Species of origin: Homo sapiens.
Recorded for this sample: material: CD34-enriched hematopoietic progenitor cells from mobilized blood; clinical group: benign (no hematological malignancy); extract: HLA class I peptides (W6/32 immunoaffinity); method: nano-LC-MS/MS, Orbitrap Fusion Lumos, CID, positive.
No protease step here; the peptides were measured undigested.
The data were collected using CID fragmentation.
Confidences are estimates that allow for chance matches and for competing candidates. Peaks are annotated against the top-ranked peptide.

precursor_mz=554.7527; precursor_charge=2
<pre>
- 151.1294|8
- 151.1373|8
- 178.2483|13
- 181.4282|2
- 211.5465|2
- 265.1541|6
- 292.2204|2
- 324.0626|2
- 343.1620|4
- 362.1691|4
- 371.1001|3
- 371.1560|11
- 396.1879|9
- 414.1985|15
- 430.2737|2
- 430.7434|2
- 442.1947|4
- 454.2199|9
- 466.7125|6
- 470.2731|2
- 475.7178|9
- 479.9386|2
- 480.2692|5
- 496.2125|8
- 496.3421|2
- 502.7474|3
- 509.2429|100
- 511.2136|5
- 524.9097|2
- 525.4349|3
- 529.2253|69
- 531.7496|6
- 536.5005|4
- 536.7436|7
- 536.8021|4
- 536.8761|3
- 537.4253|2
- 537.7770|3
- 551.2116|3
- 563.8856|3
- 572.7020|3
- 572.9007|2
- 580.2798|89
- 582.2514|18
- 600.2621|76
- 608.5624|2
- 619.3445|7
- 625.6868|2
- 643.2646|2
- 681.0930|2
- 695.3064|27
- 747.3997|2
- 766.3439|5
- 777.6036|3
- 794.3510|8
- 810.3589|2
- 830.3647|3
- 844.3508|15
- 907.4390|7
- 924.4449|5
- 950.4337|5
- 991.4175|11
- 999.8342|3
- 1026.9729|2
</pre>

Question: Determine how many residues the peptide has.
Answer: Length: 11 residues.

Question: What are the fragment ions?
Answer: 265.1541 [y2 +FV]; 509.2429 [y4 +PM(+15.99)]; 580.2798 [y5 +A]; 695.3064 [y6 +D]; 766.3439 [y7 +A]; 950.4337 [y9 +PS]; 343.1620 [b4]; 414.1985 [b5 +A]; 529.2253 [b6 +D]; 600.2621 [b7 +A]; 844.3508 [b9 +PM(+15.99)]; 991.4175 [b10 +F]; 396.1879 [b5-H2O]; 511.2136 [b6-H2O]; 582.2514 [b7-H2O]; 371.1560 [internal PSAD]; 442.1947 [internal PSADA]

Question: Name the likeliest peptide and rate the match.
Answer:
1. SAPSADAPM(+15.99)FV 99%

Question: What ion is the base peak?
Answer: The signal at m/z 509.2429 is annotated y4: the last 4 residues (PMFV), charge 1+.

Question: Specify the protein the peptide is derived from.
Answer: Glyceraldehyde-3-phosphate dehydrogenase (GAPDH, P04406), residues 122 to 132.

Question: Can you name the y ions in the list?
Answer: y2, y4, y5, y6, y7 and y9.